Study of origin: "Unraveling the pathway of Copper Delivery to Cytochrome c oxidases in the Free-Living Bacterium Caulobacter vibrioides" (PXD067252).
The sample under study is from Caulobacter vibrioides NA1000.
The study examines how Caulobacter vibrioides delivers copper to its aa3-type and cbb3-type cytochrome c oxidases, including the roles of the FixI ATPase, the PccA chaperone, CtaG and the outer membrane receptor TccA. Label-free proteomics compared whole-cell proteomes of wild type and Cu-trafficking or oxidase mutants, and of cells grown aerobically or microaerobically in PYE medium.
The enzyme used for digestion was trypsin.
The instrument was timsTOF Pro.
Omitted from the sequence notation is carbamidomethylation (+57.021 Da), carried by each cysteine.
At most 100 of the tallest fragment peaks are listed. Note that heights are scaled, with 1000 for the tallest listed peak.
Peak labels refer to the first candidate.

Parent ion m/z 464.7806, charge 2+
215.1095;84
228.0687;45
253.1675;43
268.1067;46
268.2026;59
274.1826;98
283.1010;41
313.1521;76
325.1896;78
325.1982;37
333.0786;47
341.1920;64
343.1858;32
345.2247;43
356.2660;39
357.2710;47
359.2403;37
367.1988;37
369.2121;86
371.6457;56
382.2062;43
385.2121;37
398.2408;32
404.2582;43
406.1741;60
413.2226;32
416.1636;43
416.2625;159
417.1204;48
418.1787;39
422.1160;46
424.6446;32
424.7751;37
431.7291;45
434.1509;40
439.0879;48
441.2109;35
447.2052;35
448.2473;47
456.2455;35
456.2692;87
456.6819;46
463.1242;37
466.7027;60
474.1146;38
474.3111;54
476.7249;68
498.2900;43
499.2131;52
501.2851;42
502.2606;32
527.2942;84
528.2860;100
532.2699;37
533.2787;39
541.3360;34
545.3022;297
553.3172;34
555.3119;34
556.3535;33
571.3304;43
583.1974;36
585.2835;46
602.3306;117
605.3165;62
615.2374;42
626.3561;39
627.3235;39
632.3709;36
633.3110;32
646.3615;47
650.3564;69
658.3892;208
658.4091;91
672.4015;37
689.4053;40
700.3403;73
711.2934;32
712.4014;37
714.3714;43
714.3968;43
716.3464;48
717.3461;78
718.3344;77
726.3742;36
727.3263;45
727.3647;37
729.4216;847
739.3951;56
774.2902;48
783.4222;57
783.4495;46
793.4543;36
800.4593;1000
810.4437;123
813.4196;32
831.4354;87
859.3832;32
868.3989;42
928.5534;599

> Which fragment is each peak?
345.2247,y(3) +LGR
416.2625,y(4) +A
545.3022,y(5) +E
658.3892,y(6) +L
729.4216,y(7) +A
800.4593,y(8) +A
527.2942,y(5)-H2O
528.2860,y(5)-NH3
712.4014,y(7)-NH3
253.1675,b(3)-H2O
369.2121,b(8)-NH3 2+
456.2692,precursor-NH3 2+
928.5534,precursor

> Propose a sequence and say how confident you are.
KAALEALGR
Confidence: near certain, 99%

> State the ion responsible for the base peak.
The peak at m/z 800.4593 is the ion y(8), which here means the last 8 residues (AALEALGR), charge 1+.